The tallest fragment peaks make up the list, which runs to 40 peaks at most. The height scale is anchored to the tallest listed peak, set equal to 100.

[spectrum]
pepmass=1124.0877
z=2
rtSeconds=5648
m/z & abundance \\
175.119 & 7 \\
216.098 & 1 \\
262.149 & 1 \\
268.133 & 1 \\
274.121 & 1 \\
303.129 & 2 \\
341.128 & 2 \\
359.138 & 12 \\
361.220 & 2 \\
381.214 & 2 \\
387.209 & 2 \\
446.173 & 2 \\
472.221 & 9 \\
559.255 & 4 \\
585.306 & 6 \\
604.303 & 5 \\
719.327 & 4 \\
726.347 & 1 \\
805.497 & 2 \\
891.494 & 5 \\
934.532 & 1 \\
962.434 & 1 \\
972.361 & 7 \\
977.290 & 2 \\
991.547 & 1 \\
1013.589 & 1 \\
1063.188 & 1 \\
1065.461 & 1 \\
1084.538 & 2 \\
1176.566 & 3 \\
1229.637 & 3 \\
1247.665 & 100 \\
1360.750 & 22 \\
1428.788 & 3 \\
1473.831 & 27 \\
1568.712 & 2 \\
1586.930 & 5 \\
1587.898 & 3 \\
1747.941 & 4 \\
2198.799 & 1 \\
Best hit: SQSPTC(cam)ILLPSEELYQLIR
Probability: 0.99
Mods: carbamidomethylation on C6
Formula: C99H163N25O32S
Calculated mass: 2246.1617 Da
Error: -0.4 ppm
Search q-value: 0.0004
Observed mass: 2246.161 Da
Order not shown by the fragments: S1-Q2, P4-C6, P10-E12, L14-I18
Fragment annotation:
y10 1247.67
y12 1473.83
y11 1360.75
internal PTC(cam) 359.14
internal PTC(cam)I 472.22
y1 175.12
internal PTC(cam)IL 585.31
y13 1586.93
internal PSEELY 719.33
y10-H2O 1229.64
internal SPTC(cam) 446.17
b3 303.13
internal PTC(cam)-H2O 341.13
internal C(cam)IL 387.21
y6 805.50
internal C(cam)I 274.12
b2 216.10
y7 934.53

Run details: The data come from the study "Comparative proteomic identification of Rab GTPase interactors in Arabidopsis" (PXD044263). The sample analysed here came from Arabidopsis thaliana. Sample conditions: strain: Col-0; material: roots; treatment: naphthyl acetic acid; dose: 5 µM; time: 3 days after treatment (17 days growth); medium: 0.3x Murashige and Skoog, 1% sucrose, liquid; extract: anti-GFP co-immunoprecipitation of crosslinked microsomes. Proteins were subjected to digestion with trypsin. Note that the instrument was Q Exactive.